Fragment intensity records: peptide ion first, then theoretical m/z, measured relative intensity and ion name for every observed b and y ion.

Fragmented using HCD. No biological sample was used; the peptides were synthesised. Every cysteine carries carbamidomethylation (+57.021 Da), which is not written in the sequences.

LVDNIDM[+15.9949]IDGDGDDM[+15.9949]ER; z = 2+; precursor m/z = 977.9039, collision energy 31
175.119 18 y1
213.160 34 b2
304.162 5 y2
328.187 21 b3
442.230 51 b4
451.197 22 y3
555.314 32 b5
566.224 20 y4
670.341 11 b6
681.251 4 y5
738.272 57 y6
814.314 4 y14^2
817.376 5 b7
853.299 11 y7
910.321 90 y8
1025.348 100 y9
1138.432 39 y10
1285.467 22 y11
1400.494 53 y12
1513.578 5 y13

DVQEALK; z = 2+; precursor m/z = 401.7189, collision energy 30
147.113 42 y1
215.103 23 b2
260.197 20 y2
294.671 8 y5^2
331.234 25 y3
343.161 2 b3
344.205 2 y6^2
460.277 32 y4
472.204 2 b4
588.335 100 y5
687.404 3 y6

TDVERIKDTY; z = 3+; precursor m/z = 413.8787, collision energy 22
182.081 6 y1
217.082 14 b2
283.129 3 y2
301.151 1 b5^2
316.150 1 b3
398.156 1 y3
398.222 2 y6^2
421.740 2 b7^2
462.743 11 y7^2
479.254 5 b8^2
512.277 86 y8^2
526.251 1 y4
529.777 4 b9^2
569.791 100 y9^2
639.335 1 y5
795.436 1 y6
842.473 1 b7
924.479 1 y7
957.500 1 b8

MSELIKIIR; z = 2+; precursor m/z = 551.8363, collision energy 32
175.119 24 y1
219.080 27 b2
265.195 2 y4^2
288.203 14 y2
321.737 5 y5^2
348.122 49 b3
378.279 20 y6^2
401.287 33 y3
442.800 34 y7^2
461.206 30 b4
486.316 91 y8^2
529.382 100 y4
574.291 5 b5
642.466 89 y5
702.385 1 b6
755.550 49 y6
815.470 4 b7
884.593 40 y7
928.554 2 b8
971.625 51 y8

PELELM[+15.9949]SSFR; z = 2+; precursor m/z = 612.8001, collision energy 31
175.119 12 y1
227.103 100 b2
322.187 5 y2
340.187 28 b3
378.689 4 y6^2
409.219 5 y3
443.210 2 y7^2
469.229 22 b4
496.251 20 y4
499.752 4 y8^2
582.313 8 b5
643.287 23 y5
756.371 29 y6
885.413 37 y7
998.498 59 y8
1127.540 27 y9